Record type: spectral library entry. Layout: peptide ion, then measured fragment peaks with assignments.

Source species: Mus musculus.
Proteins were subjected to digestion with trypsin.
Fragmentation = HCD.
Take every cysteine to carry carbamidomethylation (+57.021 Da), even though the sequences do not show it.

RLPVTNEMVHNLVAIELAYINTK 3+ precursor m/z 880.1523
197.13 30
201.12 5
215.14 4
228.13 4
248.16 4 y2+
332.20 4 b6-H2O++
360.19 89
362.20 6 y3+
445.28 25
446.28 5
473.28 63
503.30 7
539.24 4
586.36 16
589.31 9 b10++
630.32 5
638.35 5 y5+
646.33 26 b11++
669.40 16
687.41 7
688.88 4
702.87 17 b12++
709.38 4 y6+
730.41 4
738.41 4
752.41 11 b13++
787.93 11 b14++
802.42 5
810.43 4
817.46 5
819.40 9
844.45 4
845.44 3
863.41 4
871.46 4
872.47 4
874.49 4 precursor-NH3+++
874.80 3
908.99 8 b16++
914.50 100
941.49 7 b8+
942.48 4
951.51 7 y8+
965.52 3 b17++
966.03 5
1001.06 5 b18++
1001.54 5
1002.51 6
1012.56 4 a9+
1040.55 16 b9+
1057.50 4
1059.54 3
1064.60 6 y9+
1074.53 57
1095.58 4
1135.64 12 y10+
1157.55 3
1175.58 88
1234.71 8 y11+
1235.70 6
1270.65 5
1271.63 4
1288.67 56
1401.75 7
Assignment confidence: almost certain

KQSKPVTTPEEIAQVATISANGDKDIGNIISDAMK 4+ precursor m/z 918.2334
272.17 12
302.82 10
349.19 11 y3+
356.14 27 PEE internal
472.29 9 b4+
551.25 13 y5+
613.33 34 b11++
640.29 26
655.87 10
664.33 12 y6+
669.87 26 b12++
681.32 10
705.39 25 b13++
752.35 19
769.42 37 b14++
818.95 21 b15++
819.45 23 b15++ isotope
823.40 18
831.42 12 y16++
841.45 16
854.46 16 b16++
870.51 28 b8+
874.93 26 y17++
900.46 13
908.96 20
909.45 22
914.44 14
924.44 18
931.47 18 y18++
934.14 9 y27+++
948.48 18 y9+
955.41 20
973.48 11 y19-NH3++
981.99 40 y19++
988.51 10
989.49 9
1017.51 100 y20++
1053.48 14
1061.56 13 y10+
1067.05 43 y21++
1068.52 32
1085.53 10
1086.53 11
1102.55 16
1122.57 21 y22-NH3++
1131.08 39 y22++
1132.56 15
1166.60 54 y23++
1176.59 14 y11+
1185.53 12
1186.01 10
1215.62 15
1223.62 11
1225.64 17 b11+
1279.58 64
1338.72 11 b12+
1400.71 10 y27++
1401.68 14 y13-H2O+
1408.62 13
1409.67 15
1410.75 10
1477.75 11
1478.75 21
1479.73 9
Assignment confidence: almost certain

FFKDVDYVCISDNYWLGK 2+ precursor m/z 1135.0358
159.09 24 imm. W
175.12 20
204.13 57 y2+
244.13 12 KD internal
267.15 36 a2+
276.17 20 FK internal
283.14 12
295.14 13 b2+
317.22 54 y3+
330.13 11 DVD internal
343.20 12 KDV internal
391.20 10 FKD internal
423.24 10 b3+
458.22 17 KDVD internal
493.19 12 DVDY internal
503.30 52 y4+
518.26 10
520.25 13 b4-H2O+
538.27 71 b4+
609.34 17 a5+
621.29 22
637.34 46 b5+
666.36 17 y5+
720.35 23
750.34 11
752.36 47 b6+
779.34 10
780.41 33 y6+
880.39 10
895.43 17 y7+
915.42 32 b7+
949.46 14
982.46 70 y8+
986.49 11 a8+
987.97 26 y16++
993.45 10
1014.49 41 b8+
1026.49 13
1027.46 10
1095.55 30 y9+
1104.55 11
1116.51 12
1117.54 13
1125.55 11
1126.04 10 precursor-H2O++
1126.52 16 precursor-NH3++
1141.51 13
1174.51 12 b9+
1238.55 11 y10-NH3+
1244.57 17
1255.58 100 y10+
1287.61 20 b10+
1354.64 57 y11+
1357.66 10
1384.62 13
1428.69 16
1513.67 12
1517.71 49 y12+
1574.65 23
1632.73 58 y13+
1731.81 20 y14+
1846.84 32 y15+
1847.81 24
1897.91 13
Assignment confidence: almost certain